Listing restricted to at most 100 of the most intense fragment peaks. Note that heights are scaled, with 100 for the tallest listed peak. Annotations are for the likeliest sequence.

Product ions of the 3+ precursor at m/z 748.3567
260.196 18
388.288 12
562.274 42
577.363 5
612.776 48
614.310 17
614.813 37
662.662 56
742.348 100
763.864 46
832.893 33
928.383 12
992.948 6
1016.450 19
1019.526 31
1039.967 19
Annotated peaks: y2 +LK 260.196, y3 +K 388.288, y8 1019.526, y10(2+) +HA 614.310, y13(2+) +SPD 763.864, b10 1016.450, b12(2+) +HA 612.776, b17(2+) 928.383, b6-H2O 562.274, b19-H2O(2+) 1039.967, prec-H2O(3+) 742.348
Proposed peptide: AADGKHHSPDHAHEYSDKLK
Reliability: probable
Modifications: none
Theoretical neutral mass: 2242.0515 Da
Mass error: -1.5 ppm
Explained intensity: 73%
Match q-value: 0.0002

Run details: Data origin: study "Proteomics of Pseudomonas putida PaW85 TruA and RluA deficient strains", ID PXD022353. This one is from Pseudomonas putida KT2440. Sample conditions: strain: PaW85 (KT2440 isogenic); material: whole cells; genotype: truA deletion; medium: M9 glucose + casamino acids; time: mid-log phase. The protease used was trypsin. MS/MS acquired on LTQ Orbitrap XL.